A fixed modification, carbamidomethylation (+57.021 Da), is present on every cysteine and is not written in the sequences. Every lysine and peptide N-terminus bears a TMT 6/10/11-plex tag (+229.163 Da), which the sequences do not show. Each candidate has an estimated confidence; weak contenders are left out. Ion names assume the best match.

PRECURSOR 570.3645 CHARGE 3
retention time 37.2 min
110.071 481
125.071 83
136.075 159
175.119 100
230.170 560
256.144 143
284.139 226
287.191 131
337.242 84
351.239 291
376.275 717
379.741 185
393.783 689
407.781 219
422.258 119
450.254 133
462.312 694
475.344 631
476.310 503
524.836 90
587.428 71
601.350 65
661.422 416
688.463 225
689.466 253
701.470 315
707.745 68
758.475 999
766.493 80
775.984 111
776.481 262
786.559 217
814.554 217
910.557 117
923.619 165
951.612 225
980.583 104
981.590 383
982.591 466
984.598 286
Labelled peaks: y1 (376.275) | y2 (475.344) | y3 (661.422) | y4 (758.475) | y4++ (379.741) | b1 (587.428) | b2 (701.470) | b2++ (351.239) | b3 (814.554) | b3++ (407.781) | b4 (951.612) | b4++ (476.310) | b5++ (524.836) | a3 (786.559) | a4 (923.619) | PW-CO internal (256.144) | PW internal (284.139) | Imm-H (110.071) | intact tag (230.170)
Leading candidate: KNIHPWVK
Certainty: almost certain
Modified residues: only the fixed ones; Mass error: -2.3 ppm; Intensity explained: 59%; From protein: Carbamoyl-phosphate synthase [ammonia], mitochondrial (Cps1, Q8C196); Species: Mus musculus; Observed mass: 1708.072 Da

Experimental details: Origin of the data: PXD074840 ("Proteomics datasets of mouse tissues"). Sample organism: Mus musculus. Tissue-resolved proteome and N-glycoproteome atlas of adult male and female C57BL/6N mice across many tissues. Each tissue was analysed as a TMT 11-plex set of five males and five females plus a pooled reference. Sample conditions: strain: C57BL/6N; sex: male and female mixed in TMT set. For digestion, trypsin was used. The spectra come from Orbitrap Exploris 240, and fragmentation was by HCD.